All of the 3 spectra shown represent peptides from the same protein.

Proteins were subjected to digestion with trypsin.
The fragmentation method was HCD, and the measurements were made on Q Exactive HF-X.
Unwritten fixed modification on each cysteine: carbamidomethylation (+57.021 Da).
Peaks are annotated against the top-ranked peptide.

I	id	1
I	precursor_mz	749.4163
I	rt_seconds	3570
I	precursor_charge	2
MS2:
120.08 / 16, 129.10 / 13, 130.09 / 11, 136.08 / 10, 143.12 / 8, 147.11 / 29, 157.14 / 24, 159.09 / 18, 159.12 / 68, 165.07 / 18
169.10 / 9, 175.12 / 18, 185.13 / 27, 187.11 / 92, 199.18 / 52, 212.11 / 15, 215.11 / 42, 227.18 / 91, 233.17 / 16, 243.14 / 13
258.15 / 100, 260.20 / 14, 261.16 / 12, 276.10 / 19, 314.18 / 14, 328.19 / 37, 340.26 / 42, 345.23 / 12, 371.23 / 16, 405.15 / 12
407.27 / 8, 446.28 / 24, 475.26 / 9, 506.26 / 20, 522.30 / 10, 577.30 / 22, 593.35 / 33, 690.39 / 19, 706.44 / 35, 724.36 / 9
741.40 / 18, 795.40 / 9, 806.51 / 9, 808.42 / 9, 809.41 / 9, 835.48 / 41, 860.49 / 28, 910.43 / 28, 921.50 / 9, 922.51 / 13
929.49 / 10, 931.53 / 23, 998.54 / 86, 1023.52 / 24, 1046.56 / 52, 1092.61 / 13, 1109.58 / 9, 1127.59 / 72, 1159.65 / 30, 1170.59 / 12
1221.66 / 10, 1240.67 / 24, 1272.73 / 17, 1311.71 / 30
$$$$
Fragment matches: 258.15 is b3, 187.11 is b2, 998.54 is y8, 1127.59 is y9, 159.12 is a2, 835.48 is y7, 706.44 is y6, 593.35 is y5, 1311.71 is y11, 185.13 is AL internal, 446.28 is y4, 1240.67 is y10, 157.14 is AL-CO internal, 175.12 is y1, 233.17 is LF-CO internal, 371.23 is b4, 120.08 is imm. F, 314.18 is ALE internal, 243.14 is LE internal, 261.16 is LF internal, 345.23 is y3, 136.08 is imm. Y, 169.10 is b2-H2O, 1109.58 is y9-H2O
Proposed peptides:
1. SVALEYELFTAVR	90%
Likely interfering peptide: ILLIDAGLLAGTNSK (2+, m/z 749.95): 147.11 is y1, 227.18 is b2, 340.26 is b3, 506.26 is y5, 577.30 is y6, 690.39 is y7, 860.49 is y9, 931.53 is y10, 1046.56 is y11, 1159.65 is y12, 1272.73 is y13

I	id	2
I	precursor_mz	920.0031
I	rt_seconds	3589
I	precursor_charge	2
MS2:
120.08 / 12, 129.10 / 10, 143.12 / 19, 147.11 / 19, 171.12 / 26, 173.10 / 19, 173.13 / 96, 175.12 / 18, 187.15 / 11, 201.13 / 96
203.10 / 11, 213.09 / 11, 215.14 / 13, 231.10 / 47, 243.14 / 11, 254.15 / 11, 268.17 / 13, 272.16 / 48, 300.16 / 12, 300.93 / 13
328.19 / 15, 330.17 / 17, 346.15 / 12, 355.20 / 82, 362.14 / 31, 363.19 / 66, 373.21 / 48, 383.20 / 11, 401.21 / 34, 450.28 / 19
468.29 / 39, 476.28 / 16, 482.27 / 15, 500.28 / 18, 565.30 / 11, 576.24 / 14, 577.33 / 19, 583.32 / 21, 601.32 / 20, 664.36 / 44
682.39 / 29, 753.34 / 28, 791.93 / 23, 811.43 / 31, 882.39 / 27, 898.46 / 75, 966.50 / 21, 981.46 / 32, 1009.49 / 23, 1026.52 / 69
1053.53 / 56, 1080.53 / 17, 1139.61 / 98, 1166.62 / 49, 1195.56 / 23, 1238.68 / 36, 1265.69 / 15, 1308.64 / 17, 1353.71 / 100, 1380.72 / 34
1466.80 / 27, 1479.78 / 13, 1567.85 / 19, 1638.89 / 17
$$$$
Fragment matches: 1353.71 is y12, 1139.61 is y10, 201.13 is b2, 173.13 is a2, 355.20 is b4-H2O, 898.46 is y8, 1026.52 is y9, 363.19 is y3, 373.21 is b4, 272.16 is b3, 664.36 is y6, 468.29 is b5-H2O, 1238.68 is y11, 401.21 is ATID internal, 811.43 is y7, 682.39 is b7-H2O, 1466.80 is y13, 171.12 is VA internal, 583.32 is b6-H2O, 601.32 is b6, 143.12 is VA-CO internal, 1567.85 is y14, 173.10 is AT internal, 147.11 is y1, 577.33 is y5, 1638.89 is y15, 330.17 is TID internal, 476.28 is y4, 328.19 is IDV internal, 215.14 is TI internal, 120.08 is imm. F, 254.15 is b3-H2O, 187.15 is TI-CO internal, 129.10 is y1-H2O
Proposed peptides:
1. TVATIDVLQSFSTISEK	99%

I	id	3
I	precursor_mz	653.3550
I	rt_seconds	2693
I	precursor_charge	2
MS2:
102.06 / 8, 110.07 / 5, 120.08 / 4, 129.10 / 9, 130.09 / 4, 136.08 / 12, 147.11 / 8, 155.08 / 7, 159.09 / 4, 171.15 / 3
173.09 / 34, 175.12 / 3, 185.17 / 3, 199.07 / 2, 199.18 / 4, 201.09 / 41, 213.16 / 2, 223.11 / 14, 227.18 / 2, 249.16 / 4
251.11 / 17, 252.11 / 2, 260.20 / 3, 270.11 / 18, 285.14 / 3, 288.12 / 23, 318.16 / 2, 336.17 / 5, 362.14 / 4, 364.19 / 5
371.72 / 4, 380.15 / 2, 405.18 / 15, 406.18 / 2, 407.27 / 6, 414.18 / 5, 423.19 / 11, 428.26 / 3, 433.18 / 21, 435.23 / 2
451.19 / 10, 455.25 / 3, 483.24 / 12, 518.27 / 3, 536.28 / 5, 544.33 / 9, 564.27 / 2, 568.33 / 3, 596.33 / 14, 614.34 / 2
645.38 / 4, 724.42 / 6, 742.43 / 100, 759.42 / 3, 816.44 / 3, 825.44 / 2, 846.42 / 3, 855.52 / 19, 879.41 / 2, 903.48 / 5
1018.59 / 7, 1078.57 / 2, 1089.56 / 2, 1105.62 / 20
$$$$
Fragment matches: 742.43 is y6, 201.09 is b2, 173.09 is a2, 288.12 is b3, 433.18 is b4-H2O, 1105.62 is y9, 855.52 is y7, 270.11 is b3-H2O, 251.11 is SY internal, 596.33 is PTHFL internal, 223.11 is SY-CO internal, 136.08 is imm. Y, 483.24 is PTHF internal, 423.19 is a4, 451.19 is b4, 544.33 is y4, 129.10 is y1-H2O, 147.11 is y1, 102.06 is imm. E, 1018.59 is y8, 724.42 is y6-H2O, 407.27 is y3, 536.28 is a5, 336.17 is PTH internal, 110.07 is imm. H, 364.19 is SYI internal, 371.72 is y6++, 645.38 is y5, 130.09 is y1-NH3, 362.14 is ESY-H2O internal, 120.08 is imm. F, 285.14 is HF internal, 428.26 is y7++, 260.20 is y2, 380.15 is ESY internal, 564.27 is b5
Proposed peptides:
1. AESYIPTHFLK	99%

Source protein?
DNA mismatch repair protein MutS (mutS, A0AAW8R8V5, Carnobacterium divergens).

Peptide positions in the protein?
AESYIPTHFLK (247-257), SVALEYELFTAVR (514-526), TVATIDVLQSFSTISEK (542-558).

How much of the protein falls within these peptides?
Out of 872 residues, 41; that is 5%.